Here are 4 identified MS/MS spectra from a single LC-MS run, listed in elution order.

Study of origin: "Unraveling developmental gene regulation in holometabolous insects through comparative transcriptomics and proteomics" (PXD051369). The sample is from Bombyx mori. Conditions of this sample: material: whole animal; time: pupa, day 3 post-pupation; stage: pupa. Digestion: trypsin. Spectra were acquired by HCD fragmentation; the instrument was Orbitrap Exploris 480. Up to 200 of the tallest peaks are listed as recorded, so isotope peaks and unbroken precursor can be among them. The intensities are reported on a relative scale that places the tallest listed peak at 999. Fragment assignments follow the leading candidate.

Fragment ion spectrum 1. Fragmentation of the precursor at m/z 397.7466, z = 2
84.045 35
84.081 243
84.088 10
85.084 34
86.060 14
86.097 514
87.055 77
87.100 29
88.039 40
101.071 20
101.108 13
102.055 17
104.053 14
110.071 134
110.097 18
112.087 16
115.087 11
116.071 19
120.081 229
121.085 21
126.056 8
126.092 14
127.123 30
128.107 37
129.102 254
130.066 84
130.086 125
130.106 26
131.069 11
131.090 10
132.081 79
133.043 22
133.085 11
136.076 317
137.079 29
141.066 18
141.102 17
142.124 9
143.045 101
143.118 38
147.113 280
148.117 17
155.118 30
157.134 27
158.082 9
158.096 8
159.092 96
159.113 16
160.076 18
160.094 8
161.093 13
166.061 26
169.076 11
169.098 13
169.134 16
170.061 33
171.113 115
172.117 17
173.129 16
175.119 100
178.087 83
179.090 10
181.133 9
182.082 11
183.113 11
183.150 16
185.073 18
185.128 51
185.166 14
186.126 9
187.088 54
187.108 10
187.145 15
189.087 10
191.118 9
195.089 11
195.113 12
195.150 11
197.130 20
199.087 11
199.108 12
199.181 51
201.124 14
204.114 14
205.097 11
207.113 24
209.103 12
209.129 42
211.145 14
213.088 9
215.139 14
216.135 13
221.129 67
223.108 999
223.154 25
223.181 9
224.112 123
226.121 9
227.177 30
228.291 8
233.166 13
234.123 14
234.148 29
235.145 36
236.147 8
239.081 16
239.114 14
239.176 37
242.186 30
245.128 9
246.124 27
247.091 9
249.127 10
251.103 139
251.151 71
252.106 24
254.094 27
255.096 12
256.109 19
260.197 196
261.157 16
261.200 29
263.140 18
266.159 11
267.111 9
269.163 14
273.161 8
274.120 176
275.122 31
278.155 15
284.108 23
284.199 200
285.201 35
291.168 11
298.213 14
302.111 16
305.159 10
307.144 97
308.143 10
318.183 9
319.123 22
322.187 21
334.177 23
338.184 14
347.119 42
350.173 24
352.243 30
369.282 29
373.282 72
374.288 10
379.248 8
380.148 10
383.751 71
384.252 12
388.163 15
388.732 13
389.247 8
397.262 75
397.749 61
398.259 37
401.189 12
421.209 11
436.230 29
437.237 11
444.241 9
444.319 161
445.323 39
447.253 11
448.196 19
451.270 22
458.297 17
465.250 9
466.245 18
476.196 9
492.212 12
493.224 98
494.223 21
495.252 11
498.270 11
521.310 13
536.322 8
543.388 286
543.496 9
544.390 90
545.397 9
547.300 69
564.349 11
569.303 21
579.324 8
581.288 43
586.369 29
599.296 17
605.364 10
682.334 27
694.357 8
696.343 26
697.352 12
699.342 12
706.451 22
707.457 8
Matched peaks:
Imm-K-NH3: 84.08
Imm-K-NH3 M+1: 85.08
Imm-L/I: 86.10
Imm-L/I M+1: 87.10
Imm-K: 101.11
y1-H2O: 129.10
y1-NH3: 130.09
y1-H2O M+1: 130.11
y1-NH3 M+1: 131.09
Imm-Y: 136.08
Imm-Y M+1: 137.08
int(VA-CO): 143.12
y1: 147.11
y1 M+1: 148.12
int(AL-CO): 157.13
int(VA): 171.11
int(VA) M+1: 172.12
int(AL): 185.13
int(LL-CO): 199.18
a2: 223.11
a2 M+1: 224.11
int(LL): 227.18
int(YV-CO): 235.15
int(YV-CO) M+1: 236.15
y2-H2O: 242.19
b2: 251.10
b2 M+1: 252.11
y2: 260.20
y2 M+1: 261.20
int(YV): 263.14
int(VAL): 284.20
int(VAL) M+1: 285.20
int(ALL): 298.21
int(YVA): 334.18
b3: 350.17
y3: 373.28
y3 M+1: 374.29
precursor-NH3^2: 388.73
b4: 421.21
y4: 444.32
y4 M+1: 445.32
y5: 543.39
y5 M+1: 544.39
y5 M+2: 545.40
y6: 706.45
y6 M+1: 707.46
Rank 1: SYVALLK isolated at M+1
Match probability: 0.99
Matched intensity: 55%; Bonds covered: 6 of 6

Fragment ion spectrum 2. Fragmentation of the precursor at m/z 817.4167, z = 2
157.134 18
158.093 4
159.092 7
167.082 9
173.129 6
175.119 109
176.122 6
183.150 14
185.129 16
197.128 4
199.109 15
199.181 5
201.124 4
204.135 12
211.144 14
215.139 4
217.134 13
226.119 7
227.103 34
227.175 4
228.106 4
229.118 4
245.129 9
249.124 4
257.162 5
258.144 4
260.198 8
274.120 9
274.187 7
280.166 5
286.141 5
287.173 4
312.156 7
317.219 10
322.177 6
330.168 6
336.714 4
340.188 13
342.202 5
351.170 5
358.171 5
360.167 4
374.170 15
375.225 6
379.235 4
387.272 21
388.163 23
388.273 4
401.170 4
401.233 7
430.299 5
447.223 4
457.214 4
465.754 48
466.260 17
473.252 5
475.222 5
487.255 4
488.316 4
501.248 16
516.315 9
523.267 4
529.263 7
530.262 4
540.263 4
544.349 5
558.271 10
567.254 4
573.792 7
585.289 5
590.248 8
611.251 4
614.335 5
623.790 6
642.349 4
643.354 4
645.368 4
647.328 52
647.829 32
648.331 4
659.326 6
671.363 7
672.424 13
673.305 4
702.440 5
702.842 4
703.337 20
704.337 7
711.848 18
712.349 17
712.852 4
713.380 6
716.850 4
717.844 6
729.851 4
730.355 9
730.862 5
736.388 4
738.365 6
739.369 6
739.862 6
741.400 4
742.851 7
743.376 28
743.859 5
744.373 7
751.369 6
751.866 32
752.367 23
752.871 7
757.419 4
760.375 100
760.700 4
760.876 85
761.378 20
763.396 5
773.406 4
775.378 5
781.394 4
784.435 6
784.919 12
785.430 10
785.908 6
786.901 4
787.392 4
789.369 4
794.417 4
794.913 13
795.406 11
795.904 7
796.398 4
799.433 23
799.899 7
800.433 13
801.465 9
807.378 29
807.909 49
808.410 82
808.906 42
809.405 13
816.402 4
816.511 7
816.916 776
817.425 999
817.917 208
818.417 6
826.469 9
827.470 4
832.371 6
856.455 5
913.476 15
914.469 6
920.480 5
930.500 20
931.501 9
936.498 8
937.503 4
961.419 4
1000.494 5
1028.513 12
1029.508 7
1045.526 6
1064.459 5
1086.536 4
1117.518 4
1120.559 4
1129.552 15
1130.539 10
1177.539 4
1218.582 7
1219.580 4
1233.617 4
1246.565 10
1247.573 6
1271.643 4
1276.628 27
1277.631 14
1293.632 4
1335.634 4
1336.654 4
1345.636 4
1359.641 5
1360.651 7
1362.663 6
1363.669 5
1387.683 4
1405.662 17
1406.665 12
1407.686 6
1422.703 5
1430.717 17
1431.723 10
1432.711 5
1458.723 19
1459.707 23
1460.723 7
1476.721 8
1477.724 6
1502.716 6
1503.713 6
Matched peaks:
y1-NH3: 158.09
y1: 175.12
y1 M+1: 176.12
a2: 183.15
int(PE-CO): 199.11
b2: 211.14
int(PE): 227.10
int(PE) M+1: 228.11
int(FT): 249.12
y2-NH3: 257.16
y2: 274.19
b3-H2O: 322.18
b3: 340.19
int(ELV): 342.20
int(PEF): 374.17
y3: 387.27
y3 M+1: 388.27
y6^2: 401.23
y7^2: 465.75
y7^2 M+1: 466.26
int(PEFT): 475.22
b4: 487.26
y4: 516.32
y8^2: 523.27
y9^2: 573.79
int(PEFTD): 590.25
b10^2: 623.79
y10^2: 647.33
y10^2 M+1: 647.83
y10^2 M+2: 648.33
y5: 672.42
y11-H2O^2: 702.84
b6: 703.34
b6 M+1: 704.34
y11^2: 711.85
y11^2 M+1: 712.35
y11^2 M+2: 712.85
b12^2: 729.85
b12^2 M+1: 730.36
b12^2 M+2: 730.86
y12-H2O^2: 751.37
y12-NH3^2: 751.87
y12-NH3^2 M+1: 752.37
y12-NH3^2 M+2: 752.87
y12^2: 760.38
y12^2 M+1: 760.88
y12^2 M+2: 761.38
y6-NH3: 784.44
y6: 801.47
precursor-H2O^2: 807.91
precursor-NH3^2: 808.41
precursor-NH3^2 M+1: 808.91
precursor-NH3^2 M+2: 809.41
precursor^2: 816.92
precursor^2 M+1: 817.43
b7: 832.37
y7-NH3: 913.48
y7: 930.50
y7 M+1: 931.50
b8: 961.42
y8-NH3: 1028.51
y8-NH3 M+1: 1029.51
y8: 1045.53
b9: 1117.52
y9-NH3: 1129.55
b10: 1246.57
b10 M+1: 1247.57
y10-NH3: 1276.63
y10-NH3 M+1: 1277.63
y10: 1293.63
b11: 1359.64
b11 M+1: 1360.65
y11-NH3: 1405.66
y11-NH3 M+1: 1406.67
y11: 1422.70
a12: 1430.72
a12 M+1: 1431.72
b12: 1458.72
y12-NH3: 1502.72
y12-NH3 M+1: 1503.71
Rank 1: IPEFTDEERELVR isolated at M+1
Match probability: 0.99
Matched intensity: 75%; Bonds covered: 12 of 12

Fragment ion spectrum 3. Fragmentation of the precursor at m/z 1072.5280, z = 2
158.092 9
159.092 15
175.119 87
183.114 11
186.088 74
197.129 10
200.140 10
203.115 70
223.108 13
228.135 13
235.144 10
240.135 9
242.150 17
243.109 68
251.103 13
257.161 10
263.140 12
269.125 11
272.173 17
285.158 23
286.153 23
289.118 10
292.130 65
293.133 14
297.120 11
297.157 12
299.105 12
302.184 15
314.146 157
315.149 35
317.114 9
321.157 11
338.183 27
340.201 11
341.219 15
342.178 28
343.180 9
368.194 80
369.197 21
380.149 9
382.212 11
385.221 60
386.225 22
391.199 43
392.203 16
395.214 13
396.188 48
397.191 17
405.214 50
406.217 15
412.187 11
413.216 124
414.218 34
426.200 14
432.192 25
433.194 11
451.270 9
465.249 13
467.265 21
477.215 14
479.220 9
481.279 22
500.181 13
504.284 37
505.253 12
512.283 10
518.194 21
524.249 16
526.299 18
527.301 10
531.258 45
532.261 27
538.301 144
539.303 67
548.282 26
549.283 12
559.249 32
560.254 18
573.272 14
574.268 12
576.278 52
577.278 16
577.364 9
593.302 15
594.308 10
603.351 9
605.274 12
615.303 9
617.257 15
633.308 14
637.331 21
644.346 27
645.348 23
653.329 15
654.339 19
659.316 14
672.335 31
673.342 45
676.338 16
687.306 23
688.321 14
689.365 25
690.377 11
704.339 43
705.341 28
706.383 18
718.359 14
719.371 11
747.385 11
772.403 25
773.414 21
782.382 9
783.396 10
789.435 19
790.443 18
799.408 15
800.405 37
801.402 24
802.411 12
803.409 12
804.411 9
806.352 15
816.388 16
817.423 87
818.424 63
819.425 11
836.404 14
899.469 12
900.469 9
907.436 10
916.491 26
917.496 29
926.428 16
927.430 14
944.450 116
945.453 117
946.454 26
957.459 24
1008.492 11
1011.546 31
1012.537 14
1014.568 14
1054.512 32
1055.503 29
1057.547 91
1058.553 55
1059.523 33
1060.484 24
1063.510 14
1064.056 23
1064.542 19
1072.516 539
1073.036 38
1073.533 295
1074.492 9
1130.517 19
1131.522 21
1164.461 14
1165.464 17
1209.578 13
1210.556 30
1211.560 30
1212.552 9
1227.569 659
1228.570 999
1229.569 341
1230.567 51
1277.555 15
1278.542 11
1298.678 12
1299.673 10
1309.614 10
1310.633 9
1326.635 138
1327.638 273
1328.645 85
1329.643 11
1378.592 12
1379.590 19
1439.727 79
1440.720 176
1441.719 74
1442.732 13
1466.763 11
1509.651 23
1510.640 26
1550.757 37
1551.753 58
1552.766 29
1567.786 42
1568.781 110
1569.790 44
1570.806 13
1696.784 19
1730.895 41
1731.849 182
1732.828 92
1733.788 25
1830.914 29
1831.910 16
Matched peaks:
a3: 158.09
y1: 175.12
b3: 186.09
int(VP): 197.13
int(QV-CO): 200.14
int(QV): 228.14
int(VY-CO): 235.14
int(QL): 242.15
int(GGQ): 243.11
int(VY): 263.14
int(GQV): 285.16
a4: 286.15
int(YQ): 292.13
int(YQ) M+1: 293.13
b4-NH3: 297.12
b4: 314.15
b4 M+1: 315.15
y2-NH3: 321.16
y2: 338.18
int(QLV): 341.22
int(GGQV): 342.18
int(GGQV) M+1: 343.18
a5: 385.22
a5 M+1: 386.23
int(QVY): 391.20
int(QVY) M+1: 392.20
b5-NH3: 396.19
b5-NH3 M+1: 397.19
int(YQL): 405.21
int(YQL) M+1: 406.22
int(PADQ): 412.19
b5: 413.22
b5 M+1: 414.22
y3: 451.27
int(VYQL): 504.28
y4: 538.30
y4 M+1: 539.30
a6: 548.28
a6 M+1: 549.28
b6-NH3: 559.25
b6-NH3 M+1: 560.25
b6: 576.28
b6 M+1: 577.28
y5: 653.33
b7-NH3: 687.31
b7: 704.34
b7 M+1: 705.34
b8-H2O: 799.41
b8-H2O M+1: 800.41
b8-H2O M+2: 801.40
b8-H2O M+3: 802.41
y6: 816.39
b8: 817.42
b8 M+1: 818.42
b8 M+2: 819.43
b9-NH3: 899.47
b9-NH3 M+1: 900.47
b9: 916.49
b9 M+1: 917.50
y7: 944.45
y7 M+1: 945.45
y7 M+2: 946.45
precursor-NH3^2: 1063.51
y9: 1130.52
y9 M+1: 1131.52
y10: 1227.57
y10 M+1: 1228.57
y10 M+2: 1229.57
y10 M+3: 1230.57
y11-NH3: 1309.61
b13-NH3: 1310.63
y11: 1326.64
y11 M+1: 1327.64
y11 M+2: 1328.65
y11 M+3: 1329.64
y12: 1439.73
y12 M+1: 1440.72
y12 M+2: 1441.72
y12 M+3: 1442.73
y13-NH3: 1550.76
y13-NH3 M+1: 1551.75
y13-NH3 M+2: 1552.77
y13: 1567.79
y13 M+1: 1568.78
y13 M+2: 1569.79
y13 M+3: 1570.81
Rank 1: AGGQVYQLVPADQYDSIYR isolated at M+1
Match probability: 0.99
Matched intensity: 63%; Bonds covered: 15 of 18

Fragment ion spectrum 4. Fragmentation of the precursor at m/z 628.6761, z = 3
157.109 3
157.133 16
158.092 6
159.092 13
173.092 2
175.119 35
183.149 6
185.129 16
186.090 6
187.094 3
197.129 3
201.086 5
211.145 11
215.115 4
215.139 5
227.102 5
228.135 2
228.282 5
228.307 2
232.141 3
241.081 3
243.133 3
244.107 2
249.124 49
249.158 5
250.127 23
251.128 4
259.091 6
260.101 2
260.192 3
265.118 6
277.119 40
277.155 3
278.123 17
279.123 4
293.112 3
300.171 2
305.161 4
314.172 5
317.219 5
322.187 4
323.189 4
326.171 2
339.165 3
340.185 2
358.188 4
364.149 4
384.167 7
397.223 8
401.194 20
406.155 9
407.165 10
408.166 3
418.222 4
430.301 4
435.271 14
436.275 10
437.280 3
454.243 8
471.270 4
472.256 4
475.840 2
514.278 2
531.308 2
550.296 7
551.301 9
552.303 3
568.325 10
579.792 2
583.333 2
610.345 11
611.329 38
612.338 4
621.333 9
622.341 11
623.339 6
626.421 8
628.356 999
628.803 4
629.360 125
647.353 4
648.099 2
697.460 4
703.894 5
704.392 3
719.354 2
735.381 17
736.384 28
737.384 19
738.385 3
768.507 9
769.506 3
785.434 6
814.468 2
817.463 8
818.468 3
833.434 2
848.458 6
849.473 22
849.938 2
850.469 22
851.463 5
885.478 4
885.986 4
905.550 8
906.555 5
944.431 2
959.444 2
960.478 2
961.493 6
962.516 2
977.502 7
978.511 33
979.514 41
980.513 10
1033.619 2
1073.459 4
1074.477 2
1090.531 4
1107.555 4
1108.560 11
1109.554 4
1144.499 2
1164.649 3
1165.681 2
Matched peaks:
a2: 157.13
b2: 185.13
y2: 260.19
b3: 314.17
y3: 317.22
y4: 430.30
precursor-H2O^3: 622.34
y6: 626.42
y12^2: 647.35
y7: 697.46
y13^2: 703.89
y13^2 M+1: 704.39
b6: 719.35
y8: 768.51
y8 M+1: 769.51
y14^2: 785.43
y15^2: 849.94
y16^2: 885.48
y16^2 M+1: 885.99
y9: 905.55
y9 M+1: 906.56
y10: 1033.62
y11: 1164.65
Rank 1: IAEYLEMQHAAPVLGLK isolated at M+1
Match probability: 0.90
Matched intensity: 6%; Bonds covered: 14 of 16